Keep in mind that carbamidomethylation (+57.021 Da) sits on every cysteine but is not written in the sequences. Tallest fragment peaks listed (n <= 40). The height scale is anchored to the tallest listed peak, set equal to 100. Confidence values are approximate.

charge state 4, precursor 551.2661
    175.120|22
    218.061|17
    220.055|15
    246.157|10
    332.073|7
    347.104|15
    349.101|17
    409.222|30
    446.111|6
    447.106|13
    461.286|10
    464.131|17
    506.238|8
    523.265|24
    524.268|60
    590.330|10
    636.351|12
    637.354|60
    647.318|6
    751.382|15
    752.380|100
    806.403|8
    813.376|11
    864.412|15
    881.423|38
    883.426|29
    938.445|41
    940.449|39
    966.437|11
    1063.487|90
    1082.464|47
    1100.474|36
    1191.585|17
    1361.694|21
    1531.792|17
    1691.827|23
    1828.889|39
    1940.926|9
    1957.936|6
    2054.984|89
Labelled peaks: 175.120 = y_1 +R; 461.286 = y_4 +GTK; 590.330 = y_5 +E; 806.403 = y_7 +SE; 966.437 = y_8 +C; 1063.487 = y_9 +P; 1191.585 = y_10 +K; 1361.694 = y_12 +GI; 1531.792 = y_14 +GI; 1691.827 = y_15 +C; 1828.889 = y_16 +H; 1957.936 = y_17 +E; 2054.984 = y_18 +P; 506.238 = b_9++
Best match: FPEHCGIGIKPCSEEGTKR [confident, 99%]
Modified residues: only the fixed ones | Formula: C93H148N28O30S2 | Monoisotopic mass: 2201.0358 Da | Intensity explained: 35% | Bond coverage: 13 of 18 | Residues whose order the peaks leave open: G6-I7, G8-I9, S13-E14, G16-K18

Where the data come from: The origin of the sample is Enterobacter cloacae. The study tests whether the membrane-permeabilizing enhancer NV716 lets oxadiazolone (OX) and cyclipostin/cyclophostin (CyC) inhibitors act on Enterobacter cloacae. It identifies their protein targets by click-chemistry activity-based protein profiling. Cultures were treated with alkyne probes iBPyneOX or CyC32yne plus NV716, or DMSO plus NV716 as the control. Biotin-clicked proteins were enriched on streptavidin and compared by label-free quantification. Conditions of this sample: strain: ATCC 23355; material: cell lysate; extract: streptavidin enrichment of click-labelled proteins. Protein cleavage by trypsin. The instrument was Q Exactive Plus. Peaks come from MaxQuant's processed lists, in which most multiply charged fragments are given as 1+.